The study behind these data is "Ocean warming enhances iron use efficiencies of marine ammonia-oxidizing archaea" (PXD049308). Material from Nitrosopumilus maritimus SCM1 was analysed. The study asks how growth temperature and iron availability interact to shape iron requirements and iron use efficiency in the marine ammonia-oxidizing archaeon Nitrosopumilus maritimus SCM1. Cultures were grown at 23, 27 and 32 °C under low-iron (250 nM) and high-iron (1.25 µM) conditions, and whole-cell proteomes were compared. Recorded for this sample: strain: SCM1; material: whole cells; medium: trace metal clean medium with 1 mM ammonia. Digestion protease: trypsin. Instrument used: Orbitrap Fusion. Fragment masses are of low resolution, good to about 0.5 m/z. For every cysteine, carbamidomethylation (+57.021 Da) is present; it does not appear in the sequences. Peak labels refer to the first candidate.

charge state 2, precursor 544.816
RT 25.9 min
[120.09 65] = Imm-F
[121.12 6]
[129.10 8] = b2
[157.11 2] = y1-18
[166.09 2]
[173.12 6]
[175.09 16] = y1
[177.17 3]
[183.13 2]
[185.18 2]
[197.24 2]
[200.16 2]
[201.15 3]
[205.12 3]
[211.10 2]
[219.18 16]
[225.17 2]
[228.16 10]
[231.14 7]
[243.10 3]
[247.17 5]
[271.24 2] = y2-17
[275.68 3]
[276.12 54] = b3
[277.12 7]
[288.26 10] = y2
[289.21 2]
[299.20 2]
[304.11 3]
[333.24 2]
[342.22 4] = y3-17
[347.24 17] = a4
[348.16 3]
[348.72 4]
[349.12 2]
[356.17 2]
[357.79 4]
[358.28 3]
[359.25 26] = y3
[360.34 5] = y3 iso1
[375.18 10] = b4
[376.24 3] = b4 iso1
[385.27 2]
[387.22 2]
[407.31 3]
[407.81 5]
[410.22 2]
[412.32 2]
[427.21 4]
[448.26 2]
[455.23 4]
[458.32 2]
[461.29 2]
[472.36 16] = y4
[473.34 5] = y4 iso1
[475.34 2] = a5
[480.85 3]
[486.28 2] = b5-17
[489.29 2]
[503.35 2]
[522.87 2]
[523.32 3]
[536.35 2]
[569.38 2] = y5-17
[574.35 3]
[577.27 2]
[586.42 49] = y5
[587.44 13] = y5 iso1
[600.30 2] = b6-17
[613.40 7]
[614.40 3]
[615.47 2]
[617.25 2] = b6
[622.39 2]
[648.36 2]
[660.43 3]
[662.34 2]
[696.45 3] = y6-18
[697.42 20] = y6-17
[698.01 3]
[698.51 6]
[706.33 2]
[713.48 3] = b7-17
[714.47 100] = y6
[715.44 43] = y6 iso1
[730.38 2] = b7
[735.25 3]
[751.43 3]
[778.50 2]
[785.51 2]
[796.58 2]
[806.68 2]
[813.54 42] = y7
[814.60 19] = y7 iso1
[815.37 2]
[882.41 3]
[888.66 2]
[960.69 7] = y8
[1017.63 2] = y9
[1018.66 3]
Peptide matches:
* AGFVQNIALR	near certain
Theoretical neutral mass: 1087.6138 Da | Share of listed intensity explained: 72% | Cleavages seen: 9 of 9 | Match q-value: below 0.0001 | Taxon: Nitrosopumilus maritimus | Measured neutral mass: 1087.617 Da | Residues whose order the peaks leave open: none